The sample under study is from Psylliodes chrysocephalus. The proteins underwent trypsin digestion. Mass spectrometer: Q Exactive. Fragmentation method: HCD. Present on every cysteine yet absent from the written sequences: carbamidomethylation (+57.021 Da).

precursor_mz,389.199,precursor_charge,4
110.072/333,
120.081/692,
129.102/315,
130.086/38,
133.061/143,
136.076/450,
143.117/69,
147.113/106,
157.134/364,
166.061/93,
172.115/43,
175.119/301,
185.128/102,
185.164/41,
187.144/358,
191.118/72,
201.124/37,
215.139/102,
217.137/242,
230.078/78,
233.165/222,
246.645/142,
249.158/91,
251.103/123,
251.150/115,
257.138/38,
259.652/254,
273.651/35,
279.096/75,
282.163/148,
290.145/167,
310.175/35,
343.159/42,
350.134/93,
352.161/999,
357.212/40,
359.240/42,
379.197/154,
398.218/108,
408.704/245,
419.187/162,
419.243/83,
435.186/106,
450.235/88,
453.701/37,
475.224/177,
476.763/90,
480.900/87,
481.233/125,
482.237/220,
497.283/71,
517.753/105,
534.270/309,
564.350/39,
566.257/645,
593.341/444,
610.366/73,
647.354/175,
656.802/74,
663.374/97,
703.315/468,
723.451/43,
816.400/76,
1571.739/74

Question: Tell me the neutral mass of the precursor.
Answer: 1552.767 Da [(m/z − 1.00728) × 4].

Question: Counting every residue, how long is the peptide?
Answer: Peptide length = 12 residues.

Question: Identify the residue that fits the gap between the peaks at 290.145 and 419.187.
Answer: Difference 129.042, in line with glutamate (E) (residue mass 129.043).

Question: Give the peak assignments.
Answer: y1 175.12, y2 290.15, y3 419.19, y4 566.26, y5 703.32, y5²⁺ 352.16, y6 816.40, y6²⁺ 408.70, y7²⁺ 482.24, y8²⁺ 517.75, y10²⁺ 656.80, y11³⁺ 480.90, b3 357.21, b9³⁺ 379.20, y5-H2O²⁺ 343.16, int. DY-CO 251.10, int. IH 251.15, int. DY 279.10, int. DYA 350.13, int. FIH 398.22, immonium H 110.07, immonium F 120.08, immonium Y 136.08, y11³⁺ 13C 481.23

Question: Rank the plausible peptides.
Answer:
- IKDYAFIHFEDR, almost certain